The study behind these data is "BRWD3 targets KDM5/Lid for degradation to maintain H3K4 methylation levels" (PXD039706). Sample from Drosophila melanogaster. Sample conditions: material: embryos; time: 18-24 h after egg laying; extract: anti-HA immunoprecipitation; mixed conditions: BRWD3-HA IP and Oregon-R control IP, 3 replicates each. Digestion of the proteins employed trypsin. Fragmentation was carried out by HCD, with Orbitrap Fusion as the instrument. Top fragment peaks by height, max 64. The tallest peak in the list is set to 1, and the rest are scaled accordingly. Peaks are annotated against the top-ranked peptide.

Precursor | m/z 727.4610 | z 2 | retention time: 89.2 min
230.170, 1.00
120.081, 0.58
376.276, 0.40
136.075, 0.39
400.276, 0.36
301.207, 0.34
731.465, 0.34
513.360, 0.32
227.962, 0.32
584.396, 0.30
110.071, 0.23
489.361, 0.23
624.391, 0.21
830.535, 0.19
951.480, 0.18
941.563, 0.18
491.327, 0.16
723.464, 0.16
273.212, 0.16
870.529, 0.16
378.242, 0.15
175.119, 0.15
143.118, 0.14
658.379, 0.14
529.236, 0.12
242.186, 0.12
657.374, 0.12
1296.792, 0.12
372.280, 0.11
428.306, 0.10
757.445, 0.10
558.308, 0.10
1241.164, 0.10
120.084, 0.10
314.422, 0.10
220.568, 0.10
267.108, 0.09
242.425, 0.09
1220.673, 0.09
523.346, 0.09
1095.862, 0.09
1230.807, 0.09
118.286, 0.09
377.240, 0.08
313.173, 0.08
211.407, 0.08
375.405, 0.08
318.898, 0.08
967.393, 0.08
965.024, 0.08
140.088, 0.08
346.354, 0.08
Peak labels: 376.28 [y1]; 523.35 [y2]; 624.39 [y3]; 723.46 [y4]; 870.53 [y5]; 941.56 [y6]; 301.21 [b1]; 400.28 [b2]; 513.36 [b3]; 584.40 [b4]; 731.47 [b5]; 830.54 [b6]; 273.21 [a1]; 372.28 [a2]; 120.08 [imm F]; 230.17 [tag ion]
First choice: [TMT6plex]-AVLAFVTFK[TMT6plex]
Confidence: secure
Elemental formula: C66[13C]8H118N12[15N]2O15; Calculated mass: 1452.9110 Da; Precursor mass error: -2.5 ppm; Explained intensity: 52%; Cleavages seen: 8 of 8; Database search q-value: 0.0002; From protein: DNA-binding protein modulo (mod, P13469); Taxon: Drosophila melanogaster; Measured neutral mass: 1452.907 Da; Stretches of unproven order: none